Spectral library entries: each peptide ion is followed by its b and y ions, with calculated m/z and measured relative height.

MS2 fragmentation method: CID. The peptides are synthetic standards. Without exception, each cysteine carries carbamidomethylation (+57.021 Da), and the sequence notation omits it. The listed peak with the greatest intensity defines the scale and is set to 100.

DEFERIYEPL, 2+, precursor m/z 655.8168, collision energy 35
229.155; 39.0 (y(2)) | 245.077; 2.0 (b(2)) | 358.197; 8.0 (y(3)) | 521.261; 5.0 (y(4)) |
533.782; 4.0 (y(8)++) | 541.743; 5.0 (b(8)++) | 590.269; 13.0 (b(9)++) | 598.303; 5.0 (y(9)++) |
634.345; 4.0 (y(5)) | 677.289; 2.0 (b(5)) | 790.446; 12.0 (y(6)) | 919.488; 2.0 (y(7)) |
953.436; 30.0 (b(7)) | 1066.557; 3.0 (y(8)) | 1082.479; 100.0 (b(8))

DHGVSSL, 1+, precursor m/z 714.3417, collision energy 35
253.093; 38.0 (b(2)) | 306.166; 7.0 (y(3)) | 310.115; 59.0 (b(3)) | 409.183; 100.0 (b(4)) |
462.256; 20.0 (y(5)) | 496.215; 44.0 (b(5)) | 583.247; 50.0 (b(6)) | 599.315; 30.0 (y(6))

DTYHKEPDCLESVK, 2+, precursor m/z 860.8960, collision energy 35
333.213; 7.5 (y(3)) | 462.256; 1.5 (y(4)) | 517.204; 19.4 (b(4)) | 575.340; 4.5 (y(5)) |
602.798; 6.0 (y(10)++) | 630.272; 4.5 (b(10)++) | 645.299; 28.4 (b(5)) | 671.327; 40.3 (y(11)++) |
694.793; 4.5 (b(11)++) | 735.371; 35.8 (y(6)) | 738.309; 7.5 (b(12)++) | 752.859; 14.9 (y(12)++) |
774.342; 43.3 (b(6)) | 787.843; 17.9 (b(13)++) | 803.383; 77.6 (y(13)++) | 850.398; 3.0 (y(7)) |
871.394; 3.0 (b(7)) | 947.450; 100.0 (y(8)) | 986.421; 22.4 (b(8)) | 1076.493; 61.2 (y(9)) |
1146.452; 3.0 (b(9)) | 1204.588; 38.8 (y(10)) | 1259.536; 3.0 (b(10)) | 1341.647; 4.5 (y(11)) |
1388.579; 9.0 (b(11)) | 1475.611; 3.0 (b(12)) | 1574.679; 4.5 (b(13))

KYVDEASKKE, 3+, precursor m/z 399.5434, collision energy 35
148.060; 3.2 (y(1)) | 246.145; 2.1 (y(4)++) | 276.155; 3.2 (y(2)) | 281.663; 33.7 (y(5)++) |
292.166; 1.1 (b(2)) | 346.185; 35.8 (y(6)++) | 353.674; 2.1 (b(6)++) | 391.234; 2.1 (b(3)) |
404.250; 1.1 (y(3)) | 453.232; 22.1 (y(8)++) | 461.237; 3.2 (b(8)++) | 491.282; 10.5 (y(4)) |
506.261; 17.9 (b(4)) | 525.285; 10.5 (b(9)++) | 534.764; 100.0 (y(9)++) | 562.320; 3.2 (y(5)) |
635.304; 8.4 (b(5)) | 806.389; 4.2 (y(7)) | 921.468; 1.1 (b(8))